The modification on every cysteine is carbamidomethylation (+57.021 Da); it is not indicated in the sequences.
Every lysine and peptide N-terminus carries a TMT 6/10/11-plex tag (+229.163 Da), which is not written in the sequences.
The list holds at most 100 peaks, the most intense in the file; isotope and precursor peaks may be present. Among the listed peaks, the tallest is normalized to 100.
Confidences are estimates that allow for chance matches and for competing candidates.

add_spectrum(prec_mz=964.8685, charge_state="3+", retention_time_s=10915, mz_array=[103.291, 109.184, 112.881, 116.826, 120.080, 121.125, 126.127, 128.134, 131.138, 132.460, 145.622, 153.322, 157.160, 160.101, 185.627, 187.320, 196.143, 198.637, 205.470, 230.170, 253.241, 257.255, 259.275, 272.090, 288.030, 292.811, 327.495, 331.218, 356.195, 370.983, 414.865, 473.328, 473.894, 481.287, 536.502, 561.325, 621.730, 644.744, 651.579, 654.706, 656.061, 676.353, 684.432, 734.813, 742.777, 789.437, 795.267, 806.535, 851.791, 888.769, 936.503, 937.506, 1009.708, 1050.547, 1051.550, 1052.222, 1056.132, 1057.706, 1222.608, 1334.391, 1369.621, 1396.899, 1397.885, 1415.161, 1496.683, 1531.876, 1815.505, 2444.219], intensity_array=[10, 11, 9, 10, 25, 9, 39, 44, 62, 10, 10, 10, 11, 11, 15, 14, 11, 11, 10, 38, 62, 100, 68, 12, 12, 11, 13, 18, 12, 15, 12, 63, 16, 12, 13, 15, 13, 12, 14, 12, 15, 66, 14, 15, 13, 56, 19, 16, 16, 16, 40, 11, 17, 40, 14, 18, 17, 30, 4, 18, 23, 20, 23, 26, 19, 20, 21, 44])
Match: TVMDLFNATNCPELNLKPK
Est. probability: 0.99
Chemical formula: C120[13C]12H217N28[15N]3O36S2 | Calculated monoisotopic mass: 2891.5858 Da | Precursor mass error: -0.7 ppm | Matched intensity: 38% | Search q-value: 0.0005 | Observed mass: 2891.584 Da
Fragment matches:
mz,ion
676.353,b4+
473.328,y2+
131.138,reporter ion
789.437,b5+
128.134,reporter ion
936.503,b6+
1050.547,b7+
126.127,reporter ion
230.170,cleaved tag
1057.706,y5+
120.080,immonium F
1396.899,y8+
331.218,b1+
561.325,b3+
1051.550,b7+ isotope
937.506,b6+ isotope

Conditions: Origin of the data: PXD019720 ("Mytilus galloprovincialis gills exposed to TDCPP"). Origin (species): Mytilus galloprovincialis. Sample details: run type: fraction series; material: gills; mixed conditions: control, solvent control (acetone) and TDCPP 10 µg/L at 7 and 28 days; extract: high pH reversed-phase peptide fraction; fraction: fraction 8. Proteolysis: trypsin. Spectra were acquired on LTQ Orbitrap Elite.